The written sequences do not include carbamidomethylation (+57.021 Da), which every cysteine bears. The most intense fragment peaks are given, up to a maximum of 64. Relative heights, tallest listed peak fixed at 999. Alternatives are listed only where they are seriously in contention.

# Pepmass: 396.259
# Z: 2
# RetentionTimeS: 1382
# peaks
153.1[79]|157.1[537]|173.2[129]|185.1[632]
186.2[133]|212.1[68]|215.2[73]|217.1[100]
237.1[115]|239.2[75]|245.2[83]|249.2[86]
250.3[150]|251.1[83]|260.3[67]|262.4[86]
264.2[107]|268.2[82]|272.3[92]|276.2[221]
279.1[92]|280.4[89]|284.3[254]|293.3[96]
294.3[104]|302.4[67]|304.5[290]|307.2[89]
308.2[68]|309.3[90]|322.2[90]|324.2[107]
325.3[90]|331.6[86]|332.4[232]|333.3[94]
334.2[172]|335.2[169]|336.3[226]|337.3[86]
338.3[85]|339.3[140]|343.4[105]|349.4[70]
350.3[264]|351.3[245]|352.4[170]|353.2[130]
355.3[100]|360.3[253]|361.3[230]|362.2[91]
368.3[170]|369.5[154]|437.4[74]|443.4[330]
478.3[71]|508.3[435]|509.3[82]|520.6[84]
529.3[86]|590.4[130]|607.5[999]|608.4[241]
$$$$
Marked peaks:
  153.1 y1
  309.3 y3
  437.4 y4
  508.3 y5
  607.5 y6
  185.1 b2
  284.3 b3
  355.3 b4
  157.1 a2
  509.3 y5 isotope
  608.4 y6 isotope
Peptide matches:
#1 ALVAQGVK[Label:13C(6)]	99%
Modifications: a heavy SILAC label on K8; Formula: C29[13C]6H64N10O10; Calculated monoisotopic mass: 790.5008 Da; Cleavages seen: 5 of 7; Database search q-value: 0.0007; From protein: NADP-specific glutamate dehydrogenase 1 (GDH1, P07262); Neutral mass: 790.503 Da; Order taken from the database: A1-L2, G6-V7

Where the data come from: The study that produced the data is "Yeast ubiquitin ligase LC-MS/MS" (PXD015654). The sample derives from Saccharomyces cerevisiae. Conditions of this sample: material: cells; medium: synthetic complete medium (SILAC light/heavy); time: early logarithmic phase. The protease used was trypsin. Data were collected with CID fragmentation on LTQ Orbitrap Velos. Expect fragment mass errors of up to 0.5 m/z.